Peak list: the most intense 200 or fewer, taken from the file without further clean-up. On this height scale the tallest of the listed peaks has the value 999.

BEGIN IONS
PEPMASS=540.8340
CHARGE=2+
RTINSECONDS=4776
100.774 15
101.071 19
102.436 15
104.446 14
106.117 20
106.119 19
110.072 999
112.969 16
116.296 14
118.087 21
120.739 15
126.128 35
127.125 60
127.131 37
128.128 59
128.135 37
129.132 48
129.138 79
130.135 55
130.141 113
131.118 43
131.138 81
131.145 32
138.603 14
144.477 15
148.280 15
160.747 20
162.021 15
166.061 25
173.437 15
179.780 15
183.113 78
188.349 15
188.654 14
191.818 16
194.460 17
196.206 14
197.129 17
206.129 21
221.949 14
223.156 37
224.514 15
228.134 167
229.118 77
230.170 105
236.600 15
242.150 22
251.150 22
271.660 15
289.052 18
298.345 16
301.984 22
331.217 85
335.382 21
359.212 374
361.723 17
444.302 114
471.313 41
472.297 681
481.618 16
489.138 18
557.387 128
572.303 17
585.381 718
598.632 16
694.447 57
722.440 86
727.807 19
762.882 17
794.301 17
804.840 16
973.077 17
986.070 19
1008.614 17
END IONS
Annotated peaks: 118.087 y1 | 359.212 b1 | 472.297 b2 | 585.381 b3 | 722.440 b4 | 361.723 b4 2+ | 228.134 y2-H2O | 229.118 y2-NH3 | 331.217 a1 | 444.302 a2 | 557.387 a3 | 694.447 a4 | 223.156 int(IH-CO) | 242.150 int(LQ) | 251.150 int(IH) | 101.071 imm Q | 110.072 imm H | 230.170 whole tag | 126.128 tag reporter | 127.125 tag reporter | 127.131 tag reporter | 128.128 tag reporter | 128.135 tag reporter | 129.132 tag reporter | 129.138 tag reporter | 130.135 tag reporter | 130.141 tag reporter | 131.138 tag reporter | 131.145 tag reporter
What it could be: {"[+229.1629]-ELIHLQV": "85%"}
Modifications: a TMT 6/10/11-plex tag on the N-terminus | Formula: C47[13C]4H86N11[15N]O13 | Theoretical neutral mass: 1079.6542 Da | Error: -0.7 ppm | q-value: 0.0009 | Protein match: NudC domain-containing protein 1 (HSP20, Q9VYT5) | Measured neutral mass: 1079.653 Da | Order taken from the database: L5-Q6

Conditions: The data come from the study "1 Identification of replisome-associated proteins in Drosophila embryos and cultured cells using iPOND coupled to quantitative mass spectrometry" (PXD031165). Derived from Drosophila melanogaster. Sample details: material: whole embryos; time: 3-5 h after egg laying (post-MZT); extract: iPOND streptavidin pull-down of EdU-labelled nascent chromatin; multiplexed conditions: EdU pulse and thymidine chase replicates. Protease for the digest: trypsin. Fragmentation mode: HCD.